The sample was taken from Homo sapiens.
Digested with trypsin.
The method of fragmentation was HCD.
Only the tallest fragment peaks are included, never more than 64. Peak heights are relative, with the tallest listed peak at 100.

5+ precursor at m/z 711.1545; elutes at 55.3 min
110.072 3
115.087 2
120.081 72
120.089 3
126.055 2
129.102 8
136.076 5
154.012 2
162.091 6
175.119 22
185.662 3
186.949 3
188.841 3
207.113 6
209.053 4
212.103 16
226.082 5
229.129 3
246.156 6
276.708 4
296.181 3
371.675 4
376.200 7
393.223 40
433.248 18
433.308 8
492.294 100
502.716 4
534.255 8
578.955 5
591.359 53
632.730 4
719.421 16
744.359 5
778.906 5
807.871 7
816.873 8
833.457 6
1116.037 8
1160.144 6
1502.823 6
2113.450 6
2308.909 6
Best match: FSQMLHPIFEEASDVIKEEFPNENQVVFAR at M+1 - 0.90
Elemental formula: C161H240N40O49S
Matched intensity: 76%
Backbone bonds with an ion: 10 of 29
Observed mass: 3550.736 Da (M+1 peak)
Annotated peaks:
110.07 H immonium
120.08 F immonium
175.12 y1
207.11 a2
212.10 PN internal
229.13 y2-17
246.16 y2
296.18 y5^2+
376.20 y3-17
393.22 y3
492.29 y4
534.26 KEEF internal
591.36 y5
719.42 y6
744.36 b6
807.87 b14-18^2+
816.87 b14^2+
833.46 y7
1116.04 b19^2+